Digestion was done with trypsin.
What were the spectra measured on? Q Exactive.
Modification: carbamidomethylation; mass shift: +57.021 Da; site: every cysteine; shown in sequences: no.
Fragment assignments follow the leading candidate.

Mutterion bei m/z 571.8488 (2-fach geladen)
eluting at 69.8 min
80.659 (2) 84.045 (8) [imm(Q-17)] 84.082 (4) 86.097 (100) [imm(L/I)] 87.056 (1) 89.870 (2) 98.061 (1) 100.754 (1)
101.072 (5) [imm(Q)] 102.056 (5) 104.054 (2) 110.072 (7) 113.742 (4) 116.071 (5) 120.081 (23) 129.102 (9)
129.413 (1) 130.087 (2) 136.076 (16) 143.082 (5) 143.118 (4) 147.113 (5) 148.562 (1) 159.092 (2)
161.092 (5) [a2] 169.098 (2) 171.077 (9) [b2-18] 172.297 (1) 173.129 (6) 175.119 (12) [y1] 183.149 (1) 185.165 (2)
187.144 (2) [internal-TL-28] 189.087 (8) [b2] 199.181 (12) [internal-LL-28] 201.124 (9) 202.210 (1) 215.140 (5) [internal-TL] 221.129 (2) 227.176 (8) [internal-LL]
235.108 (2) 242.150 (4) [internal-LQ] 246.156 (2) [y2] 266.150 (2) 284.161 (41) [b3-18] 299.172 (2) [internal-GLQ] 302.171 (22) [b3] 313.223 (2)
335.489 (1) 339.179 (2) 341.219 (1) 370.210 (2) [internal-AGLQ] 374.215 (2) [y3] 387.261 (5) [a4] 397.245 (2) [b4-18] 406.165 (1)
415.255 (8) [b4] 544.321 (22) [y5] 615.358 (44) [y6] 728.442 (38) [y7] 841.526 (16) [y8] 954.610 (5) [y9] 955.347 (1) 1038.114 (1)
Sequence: STLLIAGLQAR (confidence 99%)
Modified residues: none
Elemental formula: C50H91N15O15
Theoretical neutral mass: 1141.6819 Da
Precursor error: +1.0 ppm
Intensity explained: 73%
Backbone bonds with an ion: 8 of 10
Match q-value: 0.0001